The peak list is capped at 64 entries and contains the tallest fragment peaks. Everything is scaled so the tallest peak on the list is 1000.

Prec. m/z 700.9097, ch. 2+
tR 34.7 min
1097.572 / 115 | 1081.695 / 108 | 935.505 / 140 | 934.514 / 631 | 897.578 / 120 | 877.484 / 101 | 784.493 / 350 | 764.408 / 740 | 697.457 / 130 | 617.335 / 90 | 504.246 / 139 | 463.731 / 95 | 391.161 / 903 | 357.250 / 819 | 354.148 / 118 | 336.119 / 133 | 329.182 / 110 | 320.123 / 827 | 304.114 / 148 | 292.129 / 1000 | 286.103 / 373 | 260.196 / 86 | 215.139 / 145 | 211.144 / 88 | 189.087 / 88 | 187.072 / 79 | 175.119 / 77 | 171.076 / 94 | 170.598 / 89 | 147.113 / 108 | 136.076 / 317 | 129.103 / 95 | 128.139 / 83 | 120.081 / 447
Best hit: [Carbamidomethyl]-DFALLSLQVPLK
Assignment confidence: 65%
Other candidates: D[Carbamidomethyl]FALLSLQVPLK [5%]; another sequence or form [30%]
These differ only in where the modification sits.
Peak identities, assuming the first:
120.081	imm(F)
129.103	y1-H2O
147.113	y1
211.144	int PL
260.196	y2
292.129	a2
320.123	b2
329.182	int SLQ
357.250	y3
391.161	b3
504.246	b4
617.335	b5
697.457	y6
784.493	y7
897.578	y8
1081.695	y10

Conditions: Sample species: Homo sapiens. Conditions of this sample: material: sputum. Digestion: trypsin. Source instrument: Q Exactive HF.